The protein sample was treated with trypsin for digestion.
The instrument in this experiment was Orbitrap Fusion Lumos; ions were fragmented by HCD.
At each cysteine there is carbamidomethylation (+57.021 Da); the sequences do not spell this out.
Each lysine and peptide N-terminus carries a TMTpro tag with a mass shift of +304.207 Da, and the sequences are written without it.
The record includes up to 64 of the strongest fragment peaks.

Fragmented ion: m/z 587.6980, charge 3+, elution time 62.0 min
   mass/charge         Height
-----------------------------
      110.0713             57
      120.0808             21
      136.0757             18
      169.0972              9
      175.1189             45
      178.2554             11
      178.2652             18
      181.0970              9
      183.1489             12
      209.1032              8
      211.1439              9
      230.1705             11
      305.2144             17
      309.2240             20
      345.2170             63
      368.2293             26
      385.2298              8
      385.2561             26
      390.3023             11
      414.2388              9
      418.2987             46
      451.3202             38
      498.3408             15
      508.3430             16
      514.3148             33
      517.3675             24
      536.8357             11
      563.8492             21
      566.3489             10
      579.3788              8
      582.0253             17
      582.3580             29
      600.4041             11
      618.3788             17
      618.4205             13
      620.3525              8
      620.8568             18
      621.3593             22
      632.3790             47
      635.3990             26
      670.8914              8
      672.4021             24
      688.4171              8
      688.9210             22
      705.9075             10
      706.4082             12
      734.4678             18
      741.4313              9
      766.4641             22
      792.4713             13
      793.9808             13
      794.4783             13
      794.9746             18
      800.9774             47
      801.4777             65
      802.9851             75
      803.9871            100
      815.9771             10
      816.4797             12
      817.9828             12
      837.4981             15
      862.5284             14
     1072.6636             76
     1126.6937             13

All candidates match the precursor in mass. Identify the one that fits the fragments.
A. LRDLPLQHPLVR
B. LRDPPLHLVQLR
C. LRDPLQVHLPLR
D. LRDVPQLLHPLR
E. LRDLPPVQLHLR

LRDPLQVHLPLR, choice C. b and y ions with a match: 8 for A, 7 for B, 16 for C, 12 for D and 8 for E.

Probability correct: 0.99
Matched peaks:
110.0713 → immonium H
175.1189 → y1
183.1489 → internal PL-CO
211.1439 → internal PL
305.2144 → tag ion
345.2170 → b3++
368.2293 → y3-NH3
385.2298 → b4-NH3++
385.2561 → y3
390.3023 → a1
418.2987 → b1
498.3408 → y4
514.3148 → b6++
536.8357 → y9++
563.8492 → b7++
582.0253 → p-NH3+++
582.3580 → p-NH3+++ 13C
618.3788 → y5-NH3
632.3790 → b8++
635.3990 → y5
672.4021 → y11++
688.4171 → internal PLQVHL
688.9210 → b9++
734.4678 → y6
862.5284 → y7
1072.6636 → y9
1126.6937 → b7